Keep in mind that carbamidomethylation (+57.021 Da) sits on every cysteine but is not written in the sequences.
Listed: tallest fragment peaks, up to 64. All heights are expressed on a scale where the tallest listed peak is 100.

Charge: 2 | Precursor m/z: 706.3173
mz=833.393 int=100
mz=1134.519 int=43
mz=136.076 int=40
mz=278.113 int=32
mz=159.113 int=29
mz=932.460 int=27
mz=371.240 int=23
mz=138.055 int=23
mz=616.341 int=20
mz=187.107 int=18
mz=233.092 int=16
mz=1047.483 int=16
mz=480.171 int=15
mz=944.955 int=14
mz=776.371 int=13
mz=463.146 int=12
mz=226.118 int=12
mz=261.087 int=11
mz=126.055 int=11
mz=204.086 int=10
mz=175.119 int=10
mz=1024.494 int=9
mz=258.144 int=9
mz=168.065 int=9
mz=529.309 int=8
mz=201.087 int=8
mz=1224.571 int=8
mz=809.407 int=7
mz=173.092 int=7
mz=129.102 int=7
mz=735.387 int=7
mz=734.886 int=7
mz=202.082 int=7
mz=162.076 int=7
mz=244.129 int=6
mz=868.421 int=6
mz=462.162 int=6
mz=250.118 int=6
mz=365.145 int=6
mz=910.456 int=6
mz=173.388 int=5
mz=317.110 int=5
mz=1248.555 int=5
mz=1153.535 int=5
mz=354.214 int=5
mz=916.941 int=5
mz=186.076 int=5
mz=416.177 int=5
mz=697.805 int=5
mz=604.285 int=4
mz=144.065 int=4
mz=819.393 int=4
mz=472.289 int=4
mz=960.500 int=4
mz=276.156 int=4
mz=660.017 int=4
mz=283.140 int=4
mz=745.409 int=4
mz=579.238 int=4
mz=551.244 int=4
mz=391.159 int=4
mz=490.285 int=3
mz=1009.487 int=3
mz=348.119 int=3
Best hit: YNSDVGCSGTPVR (confident)
PTMs: only the fixed ones
Annotation:
136.076 → Y immonium
175.119 → y1
202.082 → NS internal
250.118 → a2
261.087 → b2-NH3
278.113 → b2
317.110 → NSD internal
348.119 → b3-NH3
354.214 → y3-NH3
365.145 → b3
371.240 → y3
416.177 → NSDV internal
462.162 → b4-H2O
463.146 → b4-NH3
472.289 → y4
480.171 → b4
529.309 → y5
551.244 → a5
579.238 → b5
616.341 → y6
697.805 → prec-NH3²⁺
776.371 → y7
833.393 → y8
932.460 → y9
1047.483 → y10
1134.519 → y11
1248.555 → y12

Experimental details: Protease used: trypsin. Fragmentation was carried out by HCD, with Orbitrap Fusion as the instrument.